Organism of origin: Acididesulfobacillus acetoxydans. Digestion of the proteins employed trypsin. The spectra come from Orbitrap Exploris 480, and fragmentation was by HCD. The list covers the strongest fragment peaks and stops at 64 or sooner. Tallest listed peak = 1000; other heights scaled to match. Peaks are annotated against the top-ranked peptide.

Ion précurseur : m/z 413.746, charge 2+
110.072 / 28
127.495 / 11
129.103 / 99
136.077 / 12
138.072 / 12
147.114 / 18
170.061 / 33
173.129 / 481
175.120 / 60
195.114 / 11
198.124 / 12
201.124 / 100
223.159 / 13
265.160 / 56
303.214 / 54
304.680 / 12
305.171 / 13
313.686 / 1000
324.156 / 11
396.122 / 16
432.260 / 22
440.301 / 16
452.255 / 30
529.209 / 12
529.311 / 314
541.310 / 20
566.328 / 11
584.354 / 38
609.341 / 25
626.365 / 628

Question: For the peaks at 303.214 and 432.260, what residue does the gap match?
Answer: For a gap of 129.046, the match is glutamate (E), with residue mass 129.043.

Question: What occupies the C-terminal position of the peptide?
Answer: R (arginine).

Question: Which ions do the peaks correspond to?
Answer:
175.120 y(1) +R
303.214 y(2) +K
432.260 y(3) +E
529.311 y(4) +P
265.160 y(4)²⁺
626.365 y(5) +P
313.686 y(5)²⁺
201.124 b(2) +SL
609.341 y(5)-NH3
304.680 y(5)-H2O²⁺
305.171 y(5)-NH3²⁺
173.129 a(2)
195.114 internal-PP
324.156 internal-PPE
452.255 internal-PPEK

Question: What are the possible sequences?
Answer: SLPPEKR
Estimated probability: 99%